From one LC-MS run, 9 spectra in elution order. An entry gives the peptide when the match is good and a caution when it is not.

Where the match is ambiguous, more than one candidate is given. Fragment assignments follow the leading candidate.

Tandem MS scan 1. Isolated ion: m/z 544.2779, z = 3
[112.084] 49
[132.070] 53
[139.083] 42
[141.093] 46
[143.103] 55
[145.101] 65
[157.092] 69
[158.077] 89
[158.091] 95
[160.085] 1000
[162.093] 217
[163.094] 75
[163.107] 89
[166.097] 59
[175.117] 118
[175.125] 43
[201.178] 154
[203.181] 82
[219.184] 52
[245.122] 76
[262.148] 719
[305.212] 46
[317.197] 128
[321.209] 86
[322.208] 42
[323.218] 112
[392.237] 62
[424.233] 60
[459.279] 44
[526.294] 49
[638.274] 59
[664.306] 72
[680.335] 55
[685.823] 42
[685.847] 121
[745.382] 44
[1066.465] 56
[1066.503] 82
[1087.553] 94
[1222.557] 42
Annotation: none
Call: none found

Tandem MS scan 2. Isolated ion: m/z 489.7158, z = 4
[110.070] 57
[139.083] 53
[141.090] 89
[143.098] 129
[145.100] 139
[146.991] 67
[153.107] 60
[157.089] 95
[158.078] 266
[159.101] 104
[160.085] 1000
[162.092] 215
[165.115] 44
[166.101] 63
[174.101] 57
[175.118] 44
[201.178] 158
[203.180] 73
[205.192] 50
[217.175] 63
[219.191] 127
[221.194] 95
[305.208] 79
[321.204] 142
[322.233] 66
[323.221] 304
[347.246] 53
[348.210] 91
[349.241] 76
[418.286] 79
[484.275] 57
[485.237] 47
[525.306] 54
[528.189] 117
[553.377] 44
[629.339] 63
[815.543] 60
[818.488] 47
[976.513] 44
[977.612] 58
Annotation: none
Call: unassigned

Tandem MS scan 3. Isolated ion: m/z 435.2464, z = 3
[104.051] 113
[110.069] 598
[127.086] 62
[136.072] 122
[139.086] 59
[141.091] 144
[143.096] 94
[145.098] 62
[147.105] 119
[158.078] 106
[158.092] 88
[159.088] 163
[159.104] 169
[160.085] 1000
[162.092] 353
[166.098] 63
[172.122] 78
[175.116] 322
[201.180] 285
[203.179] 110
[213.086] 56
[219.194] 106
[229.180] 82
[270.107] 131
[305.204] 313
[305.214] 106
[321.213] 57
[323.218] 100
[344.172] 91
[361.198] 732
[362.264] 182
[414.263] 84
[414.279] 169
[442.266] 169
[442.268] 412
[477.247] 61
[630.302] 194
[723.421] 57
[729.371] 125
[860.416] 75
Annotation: none
Call: none found

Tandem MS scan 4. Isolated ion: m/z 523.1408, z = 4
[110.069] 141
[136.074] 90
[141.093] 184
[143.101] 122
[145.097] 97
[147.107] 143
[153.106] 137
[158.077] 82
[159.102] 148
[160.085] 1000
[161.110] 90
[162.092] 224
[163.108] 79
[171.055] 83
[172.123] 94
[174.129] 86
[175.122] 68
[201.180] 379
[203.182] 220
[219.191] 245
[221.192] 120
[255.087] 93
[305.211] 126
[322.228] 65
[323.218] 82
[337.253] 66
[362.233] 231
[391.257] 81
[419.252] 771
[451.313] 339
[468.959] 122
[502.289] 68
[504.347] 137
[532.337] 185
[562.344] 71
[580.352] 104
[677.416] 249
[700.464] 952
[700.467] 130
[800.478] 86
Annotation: none
Call: no reliable match

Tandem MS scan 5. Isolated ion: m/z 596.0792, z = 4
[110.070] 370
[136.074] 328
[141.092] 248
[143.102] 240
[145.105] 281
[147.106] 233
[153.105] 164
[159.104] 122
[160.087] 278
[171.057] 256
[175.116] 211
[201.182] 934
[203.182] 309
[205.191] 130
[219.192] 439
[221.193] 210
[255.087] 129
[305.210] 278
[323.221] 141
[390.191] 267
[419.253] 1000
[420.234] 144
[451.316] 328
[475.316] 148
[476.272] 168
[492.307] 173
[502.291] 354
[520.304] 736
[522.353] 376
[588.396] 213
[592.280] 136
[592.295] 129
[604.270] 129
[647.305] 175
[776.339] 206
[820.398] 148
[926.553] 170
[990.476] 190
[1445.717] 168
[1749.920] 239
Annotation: none
Call: unknown

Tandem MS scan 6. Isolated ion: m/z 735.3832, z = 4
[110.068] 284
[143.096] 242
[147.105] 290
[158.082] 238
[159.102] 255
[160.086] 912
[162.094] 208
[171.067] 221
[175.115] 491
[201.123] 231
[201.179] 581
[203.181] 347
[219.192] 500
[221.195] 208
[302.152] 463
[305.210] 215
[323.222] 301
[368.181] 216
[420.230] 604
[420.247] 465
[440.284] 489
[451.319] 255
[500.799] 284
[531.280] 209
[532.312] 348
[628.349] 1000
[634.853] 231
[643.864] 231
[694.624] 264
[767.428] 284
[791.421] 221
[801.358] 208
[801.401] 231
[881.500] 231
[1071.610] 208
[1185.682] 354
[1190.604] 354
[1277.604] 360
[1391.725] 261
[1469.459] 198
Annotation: none
Call: no reliable match

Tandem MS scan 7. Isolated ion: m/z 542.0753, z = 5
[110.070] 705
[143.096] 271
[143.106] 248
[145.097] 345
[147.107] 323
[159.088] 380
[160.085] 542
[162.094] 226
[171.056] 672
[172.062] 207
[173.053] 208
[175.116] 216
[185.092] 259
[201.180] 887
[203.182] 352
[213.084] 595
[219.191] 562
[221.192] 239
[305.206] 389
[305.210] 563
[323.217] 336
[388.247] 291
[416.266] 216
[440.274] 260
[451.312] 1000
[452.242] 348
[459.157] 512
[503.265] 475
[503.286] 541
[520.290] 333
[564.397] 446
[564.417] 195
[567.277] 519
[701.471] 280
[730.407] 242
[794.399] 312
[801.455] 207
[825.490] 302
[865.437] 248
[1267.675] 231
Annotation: H immonium at 110.070; tag ion at 305.210; y1+ at 451.312; b1+ at 452.242; y2+ at 564.397; b2+ at 567.277; y3+ at 701.471; b4+ at 794.399; b5+ at 865.437; y8-NH3+ at 1267.675
Call: (itraq8)-M(ox)DINAPDMDVQGPDWHLK(itraq8)
Match confidence: 90%
Runners-up: nothing close
Chemical formula: C104[13C]14H184N30[15N]2O36S2
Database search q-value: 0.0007
Organism: Mus musculus
Residues whose order the peaks leave open: I3-N4, P6-W15

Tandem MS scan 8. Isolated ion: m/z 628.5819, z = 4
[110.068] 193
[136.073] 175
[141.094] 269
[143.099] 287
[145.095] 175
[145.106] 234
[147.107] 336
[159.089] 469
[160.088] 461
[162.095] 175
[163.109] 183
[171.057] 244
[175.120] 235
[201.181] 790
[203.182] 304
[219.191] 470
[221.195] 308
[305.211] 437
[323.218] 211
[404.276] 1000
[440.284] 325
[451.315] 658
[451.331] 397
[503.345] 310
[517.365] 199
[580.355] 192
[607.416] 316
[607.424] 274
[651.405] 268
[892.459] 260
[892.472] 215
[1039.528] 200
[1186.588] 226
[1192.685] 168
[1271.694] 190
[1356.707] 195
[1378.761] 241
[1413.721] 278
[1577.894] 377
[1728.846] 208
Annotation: none
Call: not identified

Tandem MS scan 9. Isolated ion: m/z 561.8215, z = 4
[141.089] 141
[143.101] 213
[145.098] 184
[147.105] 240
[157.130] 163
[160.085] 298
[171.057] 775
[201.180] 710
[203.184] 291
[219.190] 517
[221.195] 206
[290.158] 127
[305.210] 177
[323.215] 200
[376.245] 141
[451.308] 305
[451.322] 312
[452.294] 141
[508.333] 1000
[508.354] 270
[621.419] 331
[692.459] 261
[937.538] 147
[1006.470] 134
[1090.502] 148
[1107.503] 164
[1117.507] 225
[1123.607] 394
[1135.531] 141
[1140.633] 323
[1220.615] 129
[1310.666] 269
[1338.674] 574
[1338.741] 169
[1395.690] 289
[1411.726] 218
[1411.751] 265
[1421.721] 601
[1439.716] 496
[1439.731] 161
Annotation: none
Call: no confident match

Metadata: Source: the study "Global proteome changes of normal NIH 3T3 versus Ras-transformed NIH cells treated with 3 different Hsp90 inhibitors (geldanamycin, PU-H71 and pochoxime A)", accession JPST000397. Material from Mus musculus was analysed. An isogenic pair of normal and Ras-transformed NIH-3T3 mouse fibroblasts was used to test how three chemically different Hsp90 inhibitors (geldanamycin, PU-H71, pochoxime A) change the proteome, and whether transformed cells are more sensitive. Cells were treated at IC25 doses or with DMSO for 24 h, and the eight conditions were multiplexed with iTRAQ 8-plex in three biological experiments, each fractionated before LC-MS/MS. Experimental condition: material: cultured fibroblast cells; time: 24 h treatment; medium: DMEM with 10% fetal bovine serum; mixed in run: normal NIH-3T3 and Ras-transformed NIH-3T3 cells treated with vehicle (DMSO), geldanamycin, PU-H71 or pochoxime A. Digested with trypsin. The mass spectrometer used for acquisition was TripleTOF 5600.